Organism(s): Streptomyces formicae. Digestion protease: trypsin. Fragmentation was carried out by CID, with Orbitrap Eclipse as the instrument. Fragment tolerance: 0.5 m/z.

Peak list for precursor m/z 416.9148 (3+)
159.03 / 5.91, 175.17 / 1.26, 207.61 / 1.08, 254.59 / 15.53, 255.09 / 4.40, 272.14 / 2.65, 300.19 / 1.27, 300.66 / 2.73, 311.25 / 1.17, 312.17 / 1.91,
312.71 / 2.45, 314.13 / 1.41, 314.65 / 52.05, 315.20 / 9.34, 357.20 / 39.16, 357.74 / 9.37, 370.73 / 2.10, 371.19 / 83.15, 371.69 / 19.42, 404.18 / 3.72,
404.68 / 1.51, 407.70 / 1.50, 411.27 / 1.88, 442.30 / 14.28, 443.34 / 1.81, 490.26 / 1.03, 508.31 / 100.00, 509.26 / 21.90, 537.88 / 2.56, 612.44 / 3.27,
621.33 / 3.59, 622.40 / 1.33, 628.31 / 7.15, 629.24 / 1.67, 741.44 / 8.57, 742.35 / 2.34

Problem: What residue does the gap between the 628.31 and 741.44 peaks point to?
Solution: The spacing of 113.13 matches leucine or isoleucine (L/I), whose residue mass is 113.08.

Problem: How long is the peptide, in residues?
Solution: The peptide has 7 residues.

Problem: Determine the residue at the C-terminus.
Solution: Arginine, R.

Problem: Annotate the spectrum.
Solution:
  159.03 imm. W
  254.59 y4^2
  314.65 b2^2
  371.19 b3^2
  404.18 y6^2
  442.30 b1
  443.34 b1 M+1
  508.31 y4
  509.26 y4 M+1
  537.88 b6^2
  621.33 y5
  622.40 y5 M+1
  628.31 b2
  629.24 b2 M+1
  741.44 b3
  742.35 b3 M+1

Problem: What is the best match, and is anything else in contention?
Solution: [TMTpro]-HWIPVHR
Certainty: secure, 99%

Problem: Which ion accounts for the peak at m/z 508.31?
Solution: The ion at m/z 508.31 is y4, corresponding to the last 4 residues (PVHR), charge 1+.